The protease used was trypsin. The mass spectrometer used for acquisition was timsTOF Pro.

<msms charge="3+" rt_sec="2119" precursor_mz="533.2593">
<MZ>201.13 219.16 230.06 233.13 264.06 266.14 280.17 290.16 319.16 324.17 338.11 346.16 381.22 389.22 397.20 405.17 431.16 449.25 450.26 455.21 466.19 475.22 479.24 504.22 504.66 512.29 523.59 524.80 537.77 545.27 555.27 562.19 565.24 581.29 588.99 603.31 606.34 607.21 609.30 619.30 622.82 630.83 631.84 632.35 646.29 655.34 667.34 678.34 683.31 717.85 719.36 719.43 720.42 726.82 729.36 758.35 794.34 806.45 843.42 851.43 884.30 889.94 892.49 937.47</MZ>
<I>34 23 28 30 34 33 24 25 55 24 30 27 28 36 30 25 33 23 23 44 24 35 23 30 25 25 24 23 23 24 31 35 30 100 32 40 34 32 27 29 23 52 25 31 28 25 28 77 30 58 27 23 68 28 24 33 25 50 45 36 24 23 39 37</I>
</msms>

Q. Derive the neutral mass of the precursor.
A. Neutral mass: 1596.756 Da; formula: (m/z − 1.00728) × 3.

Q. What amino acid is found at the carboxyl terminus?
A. Lysine (K)

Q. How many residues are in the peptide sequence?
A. A total of 13 residues.

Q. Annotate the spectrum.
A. y3+ +DGK = 319.16 | y5+ +YV = 581.29 | y6+ +P = 678.34 | y7+ +K = 806.45 | y8+ +M = 937.47 | y9++ +H = 537.77 | y11++ +VS = 630.83 | y12++ +C(+71.04) = 717.85 | b2+ +YC(+71.04) = 338.11 | internal VSH = 324.17 | internal VSHM = 455.21 | internal PYVD = 475.22

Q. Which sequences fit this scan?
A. YC(+71.04)VSHMKPYVDGK
Estimated probability: 99%

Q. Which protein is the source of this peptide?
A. Spectrin alpha chain, non-erythrocytic 1 (SPTAN1, Q13813), residues 2440 to 2452.

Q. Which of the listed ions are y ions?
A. y3, y5, y6, y7, y8, y9, y11 and y12.

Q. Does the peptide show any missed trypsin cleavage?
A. No missed cleavages.